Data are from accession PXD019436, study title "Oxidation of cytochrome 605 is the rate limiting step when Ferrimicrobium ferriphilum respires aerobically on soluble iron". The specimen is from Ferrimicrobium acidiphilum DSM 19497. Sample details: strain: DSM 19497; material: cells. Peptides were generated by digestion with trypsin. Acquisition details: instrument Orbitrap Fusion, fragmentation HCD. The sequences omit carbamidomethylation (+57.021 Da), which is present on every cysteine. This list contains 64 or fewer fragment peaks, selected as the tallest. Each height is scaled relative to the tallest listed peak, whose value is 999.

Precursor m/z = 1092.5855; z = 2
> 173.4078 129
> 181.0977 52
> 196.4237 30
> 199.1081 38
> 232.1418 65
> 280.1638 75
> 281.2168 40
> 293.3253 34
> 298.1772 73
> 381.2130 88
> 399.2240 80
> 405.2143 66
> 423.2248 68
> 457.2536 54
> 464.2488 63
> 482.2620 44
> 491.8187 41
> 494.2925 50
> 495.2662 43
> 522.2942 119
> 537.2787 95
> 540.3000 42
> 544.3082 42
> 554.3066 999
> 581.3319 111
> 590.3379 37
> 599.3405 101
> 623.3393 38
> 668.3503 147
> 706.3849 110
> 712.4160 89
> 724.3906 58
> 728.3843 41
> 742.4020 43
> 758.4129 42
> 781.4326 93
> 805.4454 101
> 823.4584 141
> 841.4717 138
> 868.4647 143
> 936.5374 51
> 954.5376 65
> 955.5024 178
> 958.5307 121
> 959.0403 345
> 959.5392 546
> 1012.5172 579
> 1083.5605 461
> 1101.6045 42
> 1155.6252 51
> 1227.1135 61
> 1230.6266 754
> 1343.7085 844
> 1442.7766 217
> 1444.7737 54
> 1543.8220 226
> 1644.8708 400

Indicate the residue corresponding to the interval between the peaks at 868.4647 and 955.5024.
The residue mass of serine (S) is 87.0320, which matches the gap of 87.0377.

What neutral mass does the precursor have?
Computed: 2183.156 Da. Method: (m/z − 1.00728) × 2.

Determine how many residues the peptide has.
The peptide has 21 residues.

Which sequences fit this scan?
ELPTVTTVIFAGSSLNPPQGR - 99%

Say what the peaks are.
554.31: y5, 1343.71: y13, 1230.63: y12, 1012.52: y10, 1083.56: y11, 1644.87: y16, 1543.82: y15, 1442.78: y14, 955.50: y9, 668.35: y6, 868.46: y8, 823.46: b8-H2O, 841.47: b8, 522.29: b5-H2O, 599.34: int PTVTTV, 537.28: y5-NH3, 781.43: y7, 399.22: int PTVT, 280.16: int PTV-H2O, 298.18: int PTV, 423.22: b4-H2O, 954.54: b9, 232.14: y2, 724.39: b7-H2O, 457.25: y4, 181.10: int PT-H2O, 936.54: b9-H2O, 742.40: b7, 1101.60: b10, 540.30: b5, 623.34: b6-H2O, 199.11: int PT

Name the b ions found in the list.
b5, b7, b8, b9 and b10.

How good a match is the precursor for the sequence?
Expected m/z 1092.5866; deviation -1.0 ppm.

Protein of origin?
Acetyl-coenzyme A synthetase (acsA3, A0A0D8FSF9), residues 214 to 234.